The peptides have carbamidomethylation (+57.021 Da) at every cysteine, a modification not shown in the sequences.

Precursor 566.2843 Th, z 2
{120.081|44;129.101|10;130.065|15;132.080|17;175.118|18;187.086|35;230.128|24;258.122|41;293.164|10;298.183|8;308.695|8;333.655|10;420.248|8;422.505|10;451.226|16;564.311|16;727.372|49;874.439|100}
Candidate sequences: {"AWFYLFER": "high, 99%"}
PTMs: none; Molecular formula: C58H74N12O12; Mass error: -0.8 ppm; Share of listed intensity explained: 70%; Bond coverage: 5 of 7; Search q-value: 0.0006; Observed mass: 1130.554 Da; Stretches of unproven order: A1-W2, F6-E7
Peak labels: F immonium at 120.081, y1 at 175.118, a2 at 230.128, b2 at 258.122, y3 at 451.226, y4 at 564.311, y5 at 727.372, y6 at 874.439

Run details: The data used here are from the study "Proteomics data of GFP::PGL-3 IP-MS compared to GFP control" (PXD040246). Sample organism: Caenorhabditis elegans. Sample details: material: embryos; treatment: heat stress (26 °C); extract: GFP-Trap immunoprecipitation. Proteins were cut into peptides with trypsin. The instrument was Orbitrap Exploris 480, and the fragmentation method was HCD.